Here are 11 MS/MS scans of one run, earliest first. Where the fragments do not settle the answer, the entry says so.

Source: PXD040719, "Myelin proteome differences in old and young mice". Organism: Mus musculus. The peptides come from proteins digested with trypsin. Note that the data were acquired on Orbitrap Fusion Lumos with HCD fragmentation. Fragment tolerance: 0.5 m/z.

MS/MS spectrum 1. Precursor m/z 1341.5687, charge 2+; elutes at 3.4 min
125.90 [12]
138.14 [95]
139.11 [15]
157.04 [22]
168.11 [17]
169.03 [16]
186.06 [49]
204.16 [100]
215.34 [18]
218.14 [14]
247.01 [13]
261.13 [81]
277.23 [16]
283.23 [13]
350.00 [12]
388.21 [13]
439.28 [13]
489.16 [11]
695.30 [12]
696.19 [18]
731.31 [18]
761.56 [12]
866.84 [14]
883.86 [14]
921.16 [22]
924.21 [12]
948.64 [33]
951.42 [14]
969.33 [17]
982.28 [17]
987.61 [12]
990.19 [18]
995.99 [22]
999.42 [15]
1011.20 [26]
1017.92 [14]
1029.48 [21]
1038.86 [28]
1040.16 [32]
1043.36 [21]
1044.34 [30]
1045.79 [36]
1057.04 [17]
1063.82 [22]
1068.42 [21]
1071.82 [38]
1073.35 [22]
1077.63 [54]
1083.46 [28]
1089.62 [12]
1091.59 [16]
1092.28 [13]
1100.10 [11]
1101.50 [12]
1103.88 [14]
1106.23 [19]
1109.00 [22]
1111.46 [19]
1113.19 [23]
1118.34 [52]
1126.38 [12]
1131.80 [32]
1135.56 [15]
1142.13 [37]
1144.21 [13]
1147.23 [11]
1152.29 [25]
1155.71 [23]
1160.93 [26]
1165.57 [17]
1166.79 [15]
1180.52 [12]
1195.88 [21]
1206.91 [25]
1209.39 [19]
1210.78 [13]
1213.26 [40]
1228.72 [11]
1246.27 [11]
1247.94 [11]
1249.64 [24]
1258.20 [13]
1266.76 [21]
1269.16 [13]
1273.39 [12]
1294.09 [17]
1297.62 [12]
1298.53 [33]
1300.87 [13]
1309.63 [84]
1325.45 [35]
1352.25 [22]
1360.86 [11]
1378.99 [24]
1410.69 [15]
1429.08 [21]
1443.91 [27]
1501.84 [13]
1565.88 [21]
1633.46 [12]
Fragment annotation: no ion series assigned
Hits: no confident match

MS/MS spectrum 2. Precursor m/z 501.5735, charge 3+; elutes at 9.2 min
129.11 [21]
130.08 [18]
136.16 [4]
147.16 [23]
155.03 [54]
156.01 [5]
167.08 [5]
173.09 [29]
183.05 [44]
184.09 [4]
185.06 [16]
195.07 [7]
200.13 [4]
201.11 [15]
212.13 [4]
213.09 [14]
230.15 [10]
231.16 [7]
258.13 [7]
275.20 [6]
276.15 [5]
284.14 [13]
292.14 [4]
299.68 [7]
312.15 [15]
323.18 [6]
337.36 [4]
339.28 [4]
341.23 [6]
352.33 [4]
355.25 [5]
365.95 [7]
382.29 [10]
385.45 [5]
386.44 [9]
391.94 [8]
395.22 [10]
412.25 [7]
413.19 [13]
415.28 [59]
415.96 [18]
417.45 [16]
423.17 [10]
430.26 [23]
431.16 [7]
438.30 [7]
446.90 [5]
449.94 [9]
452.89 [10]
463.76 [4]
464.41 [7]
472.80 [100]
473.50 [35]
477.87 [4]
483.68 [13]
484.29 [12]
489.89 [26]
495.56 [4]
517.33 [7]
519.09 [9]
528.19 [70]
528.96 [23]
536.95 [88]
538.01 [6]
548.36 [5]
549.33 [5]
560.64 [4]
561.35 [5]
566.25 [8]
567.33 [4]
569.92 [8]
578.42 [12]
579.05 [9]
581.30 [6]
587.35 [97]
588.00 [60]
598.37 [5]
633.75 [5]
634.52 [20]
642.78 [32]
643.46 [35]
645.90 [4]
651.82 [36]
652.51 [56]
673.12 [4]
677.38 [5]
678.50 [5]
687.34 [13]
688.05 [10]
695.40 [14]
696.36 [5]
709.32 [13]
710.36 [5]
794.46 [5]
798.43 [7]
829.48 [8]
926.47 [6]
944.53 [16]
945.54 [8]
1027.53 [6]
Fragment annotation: {"y1 +K": 147.16, "y4 +PGE": 430.26, "y5 +S": 517.33, "y8 +GRV": 829.48, "y8(2+)": 415.28, "y9 +D": 944.53, "y9(2+)": 472.80, "y10(2+) +Q": 536.95, "y11(2+) +T": 587.35, "y12(2+) +E": 651.82, "y13(2+) +A": 687.34, "b2 +EA": 201.11, "y1-18": 129.11, "y4-18": 412.25, "y6-18": 598.37, "b2-18": 183.05, "b3-18": 312.15, "a2": 173.09, "b4-18 or y4-17": 413.19, "y9 13C": 945.54}
Hits:
1. EAETQDGRVSPGEK, 0.99

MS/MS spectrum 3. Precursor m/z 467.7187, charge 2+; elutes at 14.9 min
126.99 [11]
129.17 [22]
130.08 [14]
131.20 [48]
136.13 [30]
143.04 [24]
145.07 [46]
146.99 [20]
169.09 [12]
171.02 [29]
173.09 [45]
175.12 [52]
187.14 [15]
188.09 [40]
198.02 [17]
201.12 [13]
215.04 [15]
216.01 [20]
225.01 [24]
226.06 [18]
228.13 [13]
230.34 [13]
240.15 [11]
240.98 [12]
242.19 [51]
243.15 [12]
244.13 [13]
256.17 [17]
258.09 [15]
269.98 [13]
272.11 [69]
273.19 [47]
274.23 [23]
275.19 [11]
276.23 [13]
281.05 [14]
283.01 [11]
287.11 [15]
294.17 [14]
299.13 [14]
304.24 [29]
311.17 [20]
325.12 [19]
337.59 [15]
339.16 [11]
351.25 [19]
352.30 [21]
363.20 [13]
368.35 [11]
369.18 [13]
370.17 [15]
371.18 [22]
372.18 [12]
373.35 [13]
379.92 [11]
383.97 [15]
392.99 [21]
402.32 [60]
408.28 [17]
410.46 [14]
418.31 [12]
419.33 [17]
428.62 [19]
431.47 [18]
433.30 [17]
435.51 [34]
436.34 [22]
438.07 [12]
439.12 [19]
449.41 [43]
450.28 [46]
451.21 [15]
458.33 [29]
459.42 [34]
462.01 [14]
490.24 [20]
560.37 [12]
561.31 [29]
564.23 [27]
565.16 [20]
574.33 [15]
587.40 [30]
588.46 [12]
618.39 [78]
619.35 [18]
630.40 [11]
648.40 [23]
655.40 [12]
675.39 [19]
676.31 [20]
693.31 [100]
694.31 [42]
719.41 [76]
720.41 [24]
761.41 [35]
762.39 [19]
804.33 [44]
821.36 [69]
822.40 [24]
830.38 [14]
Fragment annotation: {"y1 +R": 175.12, "y2 +E": 304.24, "y3 +E": 433.30, "y4 +M": 564.23, "y5 +E": 693.31, "y6 +Q": 821.36, "b2 +IQ": 242.19, "b3 +E": 371.18, "y2-17": 287.11, "y5-17": 676.31, "y5 13C": 694.31, "y6 13C": 822.40}
Hits:
1. IQEMEER, 0.85

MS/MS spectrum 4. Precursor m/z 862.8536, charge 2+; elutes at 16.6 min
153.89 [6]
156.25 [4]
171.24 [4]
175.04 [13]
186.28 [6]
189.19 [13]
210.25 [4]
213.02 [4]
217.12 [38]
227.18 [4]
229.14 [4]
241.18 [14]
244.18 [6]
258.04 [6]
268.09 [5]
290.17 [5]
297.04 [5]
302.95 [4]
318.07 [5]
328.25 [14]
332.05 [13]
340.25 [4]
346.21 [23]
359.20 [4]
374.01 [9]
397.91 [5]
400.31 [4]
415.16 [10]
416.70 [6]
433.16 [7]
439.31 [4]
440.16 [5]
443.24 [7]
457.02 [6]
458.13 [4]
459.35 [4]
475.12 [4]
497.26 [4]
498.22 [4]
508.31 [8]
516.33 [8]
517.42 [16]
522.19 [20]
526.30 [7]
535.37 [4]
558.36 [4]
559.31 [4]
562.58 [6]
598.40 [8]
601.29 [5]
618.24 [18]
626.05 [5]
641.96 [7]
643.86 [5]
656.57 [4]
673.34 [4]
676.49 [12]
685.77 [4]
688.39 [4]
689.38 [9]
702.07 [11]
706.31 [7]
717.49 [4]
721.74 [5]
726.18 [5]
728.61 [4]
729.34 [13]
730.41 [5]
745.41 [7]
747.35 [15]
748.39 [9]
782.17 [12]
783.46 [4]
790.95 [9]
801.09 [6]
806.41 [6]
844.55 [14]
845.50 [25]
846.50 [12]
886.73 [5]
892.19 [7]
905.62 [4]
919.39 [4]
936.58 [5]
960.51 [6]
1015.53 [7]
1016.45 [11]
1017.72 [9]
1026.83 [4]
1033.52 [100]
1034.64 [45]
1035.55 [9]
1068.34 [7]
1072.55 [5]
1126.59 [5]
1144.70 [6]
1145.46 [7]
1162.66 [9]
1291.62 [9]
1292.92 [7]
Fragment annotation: no ion series assigned
Hits: not identified

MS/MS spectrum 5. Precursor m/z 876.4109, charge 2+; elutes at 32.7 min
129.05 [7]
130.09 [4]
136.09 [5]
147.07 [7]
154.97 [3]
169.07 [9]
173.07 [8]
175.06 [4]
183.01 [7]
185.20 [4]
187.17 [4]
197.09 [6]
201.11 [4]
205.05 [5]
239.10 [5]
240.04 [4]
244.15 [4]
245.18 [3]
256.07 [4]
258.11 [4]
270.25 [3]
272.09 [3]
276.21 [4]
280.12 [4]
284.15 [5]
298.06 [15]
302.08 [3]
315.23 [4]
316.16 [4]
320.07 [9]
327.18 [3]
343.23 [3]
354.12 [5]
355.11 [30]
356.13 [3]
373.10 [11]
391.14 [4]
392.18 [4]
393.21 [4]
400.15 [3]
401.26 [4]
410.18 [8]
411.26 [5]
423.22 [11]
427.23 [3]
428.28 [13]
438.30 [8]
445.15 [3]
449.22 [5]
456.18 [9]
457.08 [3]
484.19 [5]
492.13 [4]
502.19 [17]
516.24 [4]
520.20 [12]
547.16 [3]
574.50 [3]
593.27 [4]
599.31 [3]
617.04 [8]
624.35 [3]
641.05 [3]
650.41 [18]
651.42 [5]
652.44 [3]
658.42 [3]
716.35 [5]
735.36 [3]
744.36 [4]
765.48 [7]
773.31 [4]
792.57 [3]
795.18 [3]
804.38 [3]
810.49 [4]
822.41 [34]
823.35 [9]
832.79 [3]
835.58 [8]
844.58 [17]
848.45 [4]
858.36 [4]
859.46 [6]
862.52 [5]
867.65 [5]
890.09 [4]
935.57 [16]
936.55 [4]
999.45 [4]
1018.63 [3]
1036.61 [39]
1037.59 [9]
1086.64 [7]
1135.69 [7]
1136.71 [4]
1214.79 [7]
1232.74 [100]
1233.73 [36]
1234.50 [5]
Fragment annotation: {"y1 +K": 147.07, "y2 +E": 276.21, "y3 +F": 423.22, "y5 +GL": 593.27, "y6 +G": 650.41, "y7 +D": 765.48, "y8 +G": 822.41, "y9 +I": 935.57, "y10 +T": 1036.61, "y11 +V": 1135.69, "y12 +P": 1232.74, "b2 +EA": 201.11, "b3 +D": 316.16, "b4 +G": 373.10, "b5 +M(+15.99)": 520.20, "b7 +PV": 716.35, "y8-18": 804.38, "y10-18": 1018.63, "b2-18": 183.01, "b3-18": 298.06, "b4-18": 355.11, "b5-18": 502.19, "b6-18": 599.31, "a2": 173.07, "a5": 492.13, "y12(2+) or b6": 617.04, "b4-18 13C": 356.13, "y6 13C": 651.42, "y8 13C": 823.35, "y9 13C": 936.55, "y10 13C": 1037.59, "y11 13C": 1136.71, "y12 13C": 1233.73}
Hits:
1. EADGM(+15.99)PVTIGDGGLFEK, 0.99

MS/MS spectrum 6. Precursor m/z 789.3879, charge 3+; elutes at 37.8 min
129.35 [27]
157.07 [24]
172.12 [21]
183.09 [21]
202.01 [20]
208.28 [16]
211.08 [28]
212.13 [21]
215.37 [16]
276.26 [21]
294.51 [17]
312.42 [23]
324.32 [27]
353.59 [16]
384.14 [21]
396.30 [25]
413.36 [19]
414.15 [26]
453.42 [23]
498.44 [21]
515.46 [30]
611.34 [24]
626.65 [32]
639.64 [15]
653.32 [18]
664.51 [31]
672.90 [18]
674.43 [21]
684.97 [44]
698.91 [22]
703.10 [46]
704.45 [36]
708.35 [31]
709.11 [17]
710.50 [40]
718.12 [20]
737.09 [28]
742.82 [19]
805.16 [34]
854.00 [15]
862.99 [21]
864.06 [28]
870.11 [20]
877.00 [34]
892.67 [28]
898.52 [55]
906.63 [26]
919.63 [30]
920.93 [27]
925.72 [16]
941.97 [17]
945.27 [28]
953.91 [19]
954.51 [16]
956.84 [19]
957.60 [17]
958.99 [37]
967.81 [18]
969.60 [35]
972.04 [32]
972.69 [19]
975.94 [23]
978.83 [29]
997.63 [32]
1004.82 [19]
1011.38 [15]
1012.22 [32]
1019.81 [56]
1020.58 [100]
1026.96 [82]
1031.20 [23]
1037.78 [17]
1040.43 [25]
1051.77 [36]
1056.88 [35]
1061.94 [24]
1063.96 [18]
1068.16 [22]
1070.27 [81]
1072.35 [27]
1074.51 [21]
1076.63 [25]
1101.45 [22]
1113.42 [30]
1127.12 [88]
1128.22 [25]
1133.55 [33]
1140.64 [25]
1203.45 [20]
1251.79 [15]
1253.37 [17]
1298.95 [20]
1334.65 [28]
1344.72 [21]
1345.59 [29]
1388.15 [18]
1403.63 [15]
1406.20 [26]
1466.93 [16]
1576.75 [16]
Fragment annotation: no ion series assigned
Hits: no reliable match

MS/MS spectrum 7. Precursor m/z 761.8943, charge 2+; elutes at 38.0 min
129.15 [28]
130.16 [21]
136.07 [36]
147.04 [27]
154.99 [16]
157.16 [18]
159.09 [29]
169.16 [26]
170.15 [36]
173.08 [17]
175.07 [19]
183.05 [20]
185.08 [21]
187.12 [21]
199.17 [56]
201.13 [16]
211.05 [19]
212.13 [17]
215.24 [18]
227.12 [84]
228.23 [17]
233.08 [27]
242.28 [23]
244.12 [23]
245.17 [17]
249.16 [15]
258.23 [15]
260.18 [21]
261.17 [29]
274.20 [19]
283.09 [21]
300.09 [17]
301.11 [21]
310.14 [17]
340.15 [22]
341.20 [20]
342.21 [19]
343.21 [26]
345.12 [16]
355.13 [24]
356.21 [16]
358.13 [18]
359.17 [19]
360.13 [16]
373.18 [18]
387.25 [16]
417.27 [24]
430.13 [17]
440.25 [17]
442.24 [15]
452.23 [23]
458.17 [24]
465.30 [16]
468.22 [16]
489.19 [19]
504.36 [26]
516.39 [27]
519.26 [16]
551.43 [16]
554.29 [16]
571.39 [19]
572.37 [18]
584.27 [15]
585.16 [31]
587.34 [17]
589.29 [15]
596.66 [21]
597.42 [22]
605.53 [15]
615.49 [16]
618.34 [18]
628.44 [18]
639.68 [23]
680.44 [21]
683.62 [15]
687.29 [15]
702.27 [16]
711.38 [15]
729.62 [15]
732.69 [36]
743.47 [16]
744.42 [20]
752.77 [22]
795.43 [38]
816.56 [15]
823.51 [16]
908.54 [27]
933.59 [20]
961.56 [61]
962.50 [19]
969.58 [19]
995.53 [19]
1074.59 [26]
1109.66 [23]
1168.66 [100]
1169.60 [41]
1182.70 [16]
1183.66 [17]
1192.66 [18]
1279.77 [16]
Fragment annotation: {"y1 +K": 147.04, "y3 +EP": 373.18, "y6 +WVH": 795.43, "y8 +WK": 1109.66, "y1-18": 129.15, "b3-17": 340.15, "b6-17": 711.38, "b8-18": 995.53, "b2-17 or y2-17": 227.12, "b2 or y2": 244.12, "y10 or b10": 1279.77, "precursor-18(2+)": 752.77, "immonium W": 159.09}
Hits:
1. QDLGWKWVHEPK, 0.40

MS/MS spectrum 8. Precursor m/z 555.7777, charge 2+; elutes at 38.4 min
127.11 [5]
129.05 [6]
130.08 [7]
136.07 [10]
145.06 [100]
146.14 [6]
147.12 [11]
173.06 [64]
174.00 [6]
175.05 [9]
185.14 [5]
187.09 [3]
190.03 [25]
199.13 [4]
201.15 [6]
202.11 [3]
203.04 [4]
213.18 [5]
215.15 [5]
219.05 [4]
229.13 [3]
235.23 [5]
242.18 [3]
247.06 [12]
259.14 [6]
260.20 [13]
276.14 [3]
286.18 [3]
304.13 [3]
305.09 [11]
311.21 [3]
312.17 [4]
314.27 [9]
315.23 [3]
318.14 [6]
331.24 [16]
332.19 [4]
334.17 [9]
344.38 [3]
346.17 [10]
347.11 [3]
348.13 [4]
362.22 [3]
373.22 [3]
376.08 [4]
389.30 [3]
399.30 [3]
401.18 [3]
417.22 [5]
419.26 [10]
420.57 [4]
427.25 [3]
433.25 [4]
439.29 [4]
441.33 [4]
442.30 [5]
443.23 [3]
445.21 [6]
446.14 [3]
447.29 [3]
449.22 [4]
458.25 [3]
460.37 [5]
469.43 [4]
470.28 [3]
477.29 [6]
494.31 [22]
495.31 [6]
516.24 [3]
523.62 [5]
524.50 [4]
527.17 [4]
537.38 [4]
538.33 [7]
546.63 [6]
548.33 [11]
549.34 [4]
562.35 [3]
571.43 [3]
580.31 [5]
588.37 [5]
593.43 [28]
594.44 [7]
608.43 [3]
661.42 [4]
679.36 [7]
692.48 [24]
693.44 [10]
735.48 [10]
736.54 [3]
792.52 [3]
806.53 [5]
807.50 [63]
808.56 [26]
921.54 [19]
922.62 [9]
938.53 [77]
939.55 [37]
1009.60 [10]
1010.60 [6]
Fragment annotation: {"y1 +K": 147.12, "y2 +L": 260.20, "y3 +I": 373.22, "y4 +S": 460.37, "y5 +Q": 588.37, "y6 +F": 735.48, "y7 +A": 806.53, "y8 +D": 921.54, "b1 +(+42.01)-M(+15.99)": 190.03, "b2 +D": 305.09, "b3 +A": 376.08, "y1-17": 130.08, "y2-18": 242.18, "y4-18": 442.30, "a3": 348.13, "y6 13C": 736.54, "y8 13C": 922.62}
Hits:
1. (+42.01)-M(+15.99)DAFQSILK, 0.90

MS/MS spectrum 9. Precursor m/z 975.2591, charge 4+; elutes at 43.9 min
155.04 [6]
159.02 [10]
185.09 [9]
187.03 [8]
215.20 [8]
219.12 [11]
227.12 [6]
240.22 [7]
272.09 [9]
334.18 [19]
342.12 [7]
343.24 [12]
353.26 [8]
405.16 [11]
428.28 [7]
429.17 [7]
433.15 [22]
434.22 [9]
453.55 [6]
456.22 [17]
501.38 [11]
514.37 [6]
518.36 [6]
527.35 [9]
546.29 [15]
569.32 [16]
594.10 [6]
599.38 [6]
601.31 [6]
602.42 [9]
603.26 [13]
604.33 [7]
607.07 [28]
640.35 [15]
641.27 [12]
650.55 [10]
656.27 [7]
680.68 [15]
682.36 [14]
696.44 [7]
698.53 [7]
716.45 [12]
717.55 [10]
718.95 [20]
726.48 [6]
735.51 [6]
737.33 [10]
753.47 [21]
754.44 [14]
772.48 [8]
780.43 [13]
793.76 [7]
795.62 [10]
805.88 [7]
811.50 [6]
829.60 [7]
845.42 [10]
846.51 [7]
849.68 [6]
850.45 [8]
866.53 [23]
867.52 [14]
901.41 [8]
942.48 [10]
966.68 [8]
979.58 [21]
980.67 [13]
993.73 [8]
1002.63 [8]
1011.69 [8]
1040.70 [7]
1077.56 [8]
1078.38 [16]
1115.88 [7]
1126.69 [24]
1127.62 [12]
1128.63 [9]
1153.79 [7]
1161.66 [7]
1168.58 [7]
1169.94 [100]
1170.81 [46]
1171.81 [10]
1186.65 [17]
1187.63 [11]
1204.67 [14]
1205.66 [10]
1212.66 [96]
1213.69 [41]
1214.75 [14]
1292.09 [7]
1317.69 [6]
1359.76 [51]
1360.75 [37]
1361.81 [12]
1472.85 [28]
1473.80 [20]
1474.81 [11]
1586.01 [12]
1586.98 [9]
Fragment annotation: {"y7": 901.41, "y8 +T": 1002.63, "y10 +PL": 1212.66, "y10(2+)": 607.07, "y11 +F": 1359.76, "y12 +L": 1472.85, "y13 +L": 1586.01, "y17(2+)": 993.73, "y19(2+) +PA": 1077.56, "y19(3+)": 718.95, "y21(2+) +PS": 1169.94, "y21(3+)": 780.43, "b2 +FA": 219.12, "b3 +D": 334.18, "b4 +V": 433.15, "b5 +L": 546.29, "b6 +G": 603.26, "b7 +L": 716.45, "b8 +E": 845.42, "b12": 1317.69, "b11-18": 1186.65, "a5": 518.36, "b11 or b24-18(2+)": 1204.67, "b4 13C": 434.22, "b6 13C": 604.33, "b11-18 13C": 1187.63, "y11 13C": 1360.75, "y12 13C": 1473.80, "y13 13C": 1586.98}
Hits:
1. FADVLGLEEETLGSVPSPACALLLLFPLTAQHENFR, 0.99

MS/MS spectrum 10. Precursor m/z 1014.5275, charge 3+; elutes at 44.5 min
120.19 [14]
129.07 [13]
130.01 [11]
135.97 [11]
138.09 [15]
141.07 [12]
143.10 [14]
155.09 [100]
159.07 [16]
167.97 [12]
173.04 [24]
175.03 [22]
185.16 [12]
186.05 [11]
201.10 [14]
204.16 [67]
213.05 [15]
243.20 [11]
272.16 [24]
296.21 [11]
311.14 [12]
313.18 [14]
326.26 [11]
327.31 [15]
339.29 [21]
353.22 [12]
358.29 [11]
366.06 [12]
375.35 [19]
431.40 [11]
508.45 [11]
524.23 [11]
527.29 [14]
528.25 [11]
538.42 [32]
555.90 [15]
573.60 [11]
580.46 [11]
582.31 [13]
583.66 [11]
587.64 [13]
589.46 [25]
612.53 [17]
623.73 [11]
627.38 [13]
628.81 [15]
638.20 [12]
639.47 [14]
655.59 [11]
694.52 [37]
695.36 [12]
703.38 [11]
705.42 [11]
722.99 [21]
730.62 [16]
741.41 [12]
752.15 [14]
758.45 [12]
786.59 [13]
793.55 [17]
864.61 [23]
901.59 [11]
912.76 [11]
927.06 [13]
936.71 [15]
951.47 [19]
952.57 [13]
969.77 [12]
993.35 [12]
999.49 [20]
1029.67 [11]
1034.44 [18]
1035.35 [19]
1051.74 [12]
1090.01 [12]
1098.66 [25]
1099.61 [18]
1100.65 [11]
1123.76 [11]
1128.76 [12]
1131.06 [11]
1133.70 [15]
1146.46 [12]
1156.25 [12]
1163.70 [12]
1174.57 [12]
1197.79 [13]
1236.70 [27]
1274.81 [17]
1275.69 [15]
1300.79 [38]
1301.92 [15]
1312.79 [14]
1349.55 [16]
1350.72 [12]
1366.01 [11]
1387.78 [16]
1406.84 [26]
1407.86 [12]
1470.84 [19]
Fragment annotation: {"y3 +TVR": 375.35, "y4 +Y": 538.42, "y5(2+) +I": 326.26, "y7 +AA": 793.55, "y8 +A": 864.61, "y9 +S": 951.47, "y10 +M(+15.99)": 1098.66, "y11 +V": 1197.79, "y12 +C": 1300.79, "y14 +GL": 1470.84, "y24(2+)": 1312.79, "b11": 1274.81, "b12 +I": 1387.78, "b14(2+) +LA": 786.59, "y3-17": 358.29, "b6 or b12(2+)": 694.52, "immonium F": 120.19, "y9 13C": 952.57, "y10 13C": 1099.61, "b11 13C": 1275.69, "y12 13C": 1301.92}
Hits:
1. GGRFYITGFFQILAGLCVM(+15.99)SAAAIYTVR, 0.99

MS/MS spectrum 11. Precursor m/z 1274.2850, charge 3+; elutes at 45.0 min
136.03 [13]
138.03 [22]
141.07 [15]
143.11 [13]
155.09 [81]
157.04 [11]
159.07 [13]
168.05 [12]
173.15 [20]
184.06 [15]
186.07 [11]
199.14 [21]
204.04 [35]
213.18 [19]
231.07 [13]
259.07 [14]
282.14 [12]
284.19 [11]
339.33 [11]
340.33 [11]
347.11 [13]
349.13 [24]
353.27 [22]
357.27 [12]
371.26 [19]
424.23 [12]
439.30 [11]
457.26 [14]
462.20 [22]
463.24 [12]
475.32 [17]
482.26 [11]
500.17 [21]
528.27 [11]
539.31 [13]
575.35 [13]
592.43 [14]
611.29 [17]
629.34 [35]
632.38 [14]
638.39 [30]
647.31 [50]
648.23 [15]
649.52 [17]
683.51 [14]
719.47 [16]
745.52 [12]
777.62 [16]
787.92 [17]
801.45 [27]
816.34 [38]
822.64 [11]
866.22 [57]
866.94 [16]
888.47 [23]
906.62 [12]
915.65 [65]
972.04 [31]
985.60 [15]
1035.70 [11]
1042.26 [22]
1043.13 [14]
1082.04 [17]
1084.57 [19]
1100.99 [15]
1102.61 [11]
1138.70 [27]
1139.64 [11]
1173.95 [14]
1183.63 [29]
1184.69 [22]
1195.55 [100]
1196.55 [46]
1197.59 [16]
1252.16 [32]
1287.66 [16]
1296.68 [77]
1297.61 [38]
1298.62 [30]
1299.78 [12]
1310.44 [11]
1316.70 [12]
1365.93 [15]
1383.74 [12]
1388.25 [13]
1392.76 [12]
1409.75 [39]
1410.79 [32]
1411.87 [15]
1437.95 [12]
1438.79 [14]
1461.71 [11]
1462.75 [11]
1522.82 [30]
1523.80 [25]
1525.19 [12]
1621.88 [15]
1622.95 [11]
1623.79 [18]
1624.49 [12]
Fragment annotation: {"y4": 475.32, "y5 +Y": 638.39, "y6 +Y": 801.45, "y7 +S": 888.47, "y9 +CF": 1138.70, "y10 +G": 1195.55, "y11 +T": 1296.68, "y12 +I": 1409.75, "y13 +I": 1522.82, "y14 +V": 1621.88, "b2 +SA": 159.07, "b6": 647.31, "b13": 1461.71, "b16(2+) +LGV": 866.22, "b17(2+) +V": 915.65, "b18(2+) +L": 972.04, "b4-18": 371.26, "b6-18": 629.34, "b17-18(2+)": 906.62, "b20-18(2+)": 1042.26, "immonium Y": 136.03, "b6 13C": 648.23, "y9 13C": 1139.64, "y10 13C": 1196.55, "y11 13C": 1297.61, "y12 13C": 1410.79, "b13 13C": 1462.75, "y13 13C": 1523.80, "y14 13C": 1622.95}
Hits:
1. SATEEEPPNDDLYLGVVLSAVVIITGCFSYYQEAK, 0.90